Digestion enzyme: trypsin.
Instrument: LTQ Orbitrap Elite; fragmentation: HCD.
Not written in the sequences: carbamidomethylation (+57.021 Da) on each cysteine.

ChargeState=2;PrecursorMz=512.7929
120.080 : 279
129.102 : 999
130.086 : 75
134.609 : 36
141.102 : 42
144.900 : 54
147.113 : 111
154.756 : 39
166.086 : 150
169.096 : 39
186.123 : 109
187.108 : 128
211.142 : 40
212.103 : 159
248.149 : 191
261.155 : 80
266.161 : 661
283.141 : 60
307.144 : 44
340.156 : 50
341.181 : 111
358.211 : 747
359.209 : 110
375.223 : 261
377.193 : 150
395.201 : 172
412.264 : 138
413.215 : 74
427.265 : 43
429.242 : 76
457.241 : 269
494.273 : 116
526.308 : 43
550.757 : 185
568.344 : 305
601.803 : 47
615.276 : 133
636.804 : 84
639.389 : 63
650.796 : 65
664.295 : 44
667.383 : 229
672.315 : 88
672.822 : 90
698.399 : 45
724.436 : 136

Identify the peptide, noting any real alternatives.
1. DGKGVPIPNK (99%)

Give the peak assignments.
129.102 -> y1-H2O; 358.211 -> y3; 568.344 -> y5; 457.241 -> b5; 667.383 -> b7; 724.436 -> y7; 341.181 -> y3-NH3; 147.113 -> y1; 261.155 -> y2; 130.086 -> y1-NH3; 283.141 -> b3-H2O; 340.156 -> b4-H2O